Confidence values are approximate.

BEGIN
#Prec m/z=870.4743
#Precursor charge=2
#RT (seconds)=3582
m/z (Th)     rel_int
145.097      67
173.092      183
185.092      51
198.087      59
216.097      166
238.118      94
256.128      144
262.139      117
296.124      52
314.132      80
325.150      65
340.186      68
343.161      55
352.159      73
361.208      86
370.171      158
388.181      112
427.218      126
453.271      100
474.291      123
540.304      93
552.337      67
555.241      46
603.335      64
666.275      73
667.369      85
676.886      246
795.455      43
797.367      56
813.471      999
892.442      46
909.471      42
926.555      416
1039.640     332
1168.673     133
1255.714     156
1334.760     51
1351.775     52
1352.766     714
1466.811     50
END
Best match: ATTNPSQ[Deamidated]LLPLELVDK
Confidence: very high
Alternative assignments: none found
Modifications: deamidation on Q7
Precursor error: -0.7 ppm
Explained intensity: 92%
Bonds covered: 12 of 15
Residues whose order the peaks leave open: A1-T2, P10-L11, D15-K16
Peak assignments:
| m/z | ion |
|---|---|
| 145.097 | a2 |
| 173.092 | b2 |
| 185.092 | PS internal |
| 198.087 | TN-H2O internal |
| 216.097 | TN internal |
| 256.128 | b3-H2O |
| 262.139 | y2 |
| 296.124 | PSQ[Deamidated]-H2O internal |
| 314.132 | PSQ[Deamidated] internal |
| 340.186 | PLE internal |
| 361.208 | y3 |
| 370.171 | b4-H2O |
| 388.181 | b4 |
| 427.218 | PSQ[Deamidated]L internal |
| 453.271 | Q[Deamidated]LLP internal |
| 474.291 | y4 |
| 540.304 | PSQ[Deamidated]LL internal |
| 552.337 | PLELV internal |
| 555.241 | b6-NH3 |
| 603.335 | y5 |
| 667.369 | PLELVD internal |
| 676.886 | y12 2+ |
| 795.455 | y7-H2O |
| 797.367 | b8-NH3 |
| 813.471 | y7 |
| 909.471 | b9-H2O |
| 926.555 | y8 |
| 1039.640 | y9 |
| 1168.673 | y10 |
| 1255.714 | y11 |
| 1334.760 | y12-H2O |
| 1352.766 | y12 |
| 1466.811 | y13 |

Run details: Taxon: Homo sapiens. Tandem mass spectra were obtained by HCD.